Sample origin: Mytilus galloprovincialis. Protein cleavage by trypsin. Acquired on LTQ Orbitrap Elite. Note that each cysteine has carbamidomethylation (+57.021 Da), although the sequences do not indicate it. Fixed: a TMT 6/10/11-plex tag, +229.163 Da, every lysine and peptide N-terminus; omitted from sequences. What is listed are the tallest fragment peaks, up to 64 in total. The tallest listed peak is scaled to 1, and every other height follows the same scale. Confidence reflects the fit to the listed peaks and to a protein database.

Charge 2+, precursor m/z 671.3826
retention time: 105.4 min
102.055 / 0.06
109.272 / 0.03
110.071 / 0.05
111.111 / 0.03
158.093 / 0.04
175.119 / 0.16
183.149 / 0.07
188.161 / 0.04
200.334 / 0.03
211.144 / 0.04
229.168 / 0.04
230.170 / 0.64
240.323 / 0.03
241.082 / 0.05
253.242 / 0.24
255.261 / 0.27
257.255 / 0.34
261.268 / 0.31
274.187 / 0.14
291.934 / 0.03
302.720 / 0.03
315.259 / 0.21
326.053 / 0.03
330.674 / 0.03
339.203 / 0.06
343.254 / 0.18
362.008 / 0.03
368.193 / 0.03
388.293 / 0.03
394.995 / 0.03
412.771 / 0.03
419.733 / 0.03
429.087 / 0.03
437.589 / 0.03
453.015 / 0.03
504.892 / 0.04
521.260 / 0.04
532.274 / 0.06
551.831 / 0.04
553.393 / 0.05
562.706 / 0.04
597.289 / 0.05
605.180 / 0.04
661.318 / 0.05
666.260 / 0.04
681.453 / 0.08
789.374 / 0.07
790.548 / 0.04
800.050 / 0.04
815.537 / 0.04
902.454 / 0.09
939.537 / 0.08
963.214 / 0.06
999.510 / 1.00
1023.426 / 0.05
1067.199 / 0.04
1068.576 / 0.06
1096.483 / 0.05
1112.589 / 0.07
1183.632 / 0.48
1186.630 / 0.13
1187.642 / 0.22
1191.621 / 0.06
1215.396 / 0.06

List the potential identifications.
LPLQEEEVR
How sure: very high, 99%
Alternatives: n/a

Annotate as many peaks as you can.
999.51 y8 | 230.17 intact tag | 315.26 a1 | 343.25 b1 | 175.12 y1 | 274.19 y2 | 902.45 y7 | 939.54 b6 | 681.45 b4 | 789.37 y6 | 532.27 y4 | 1068.58 b7 | 102.06 Imm-E | 339.20 internal PLQ | 661.32 y5 | 597.29 internal PLQEE | 553.39 b3 | 158.09 y1-NH3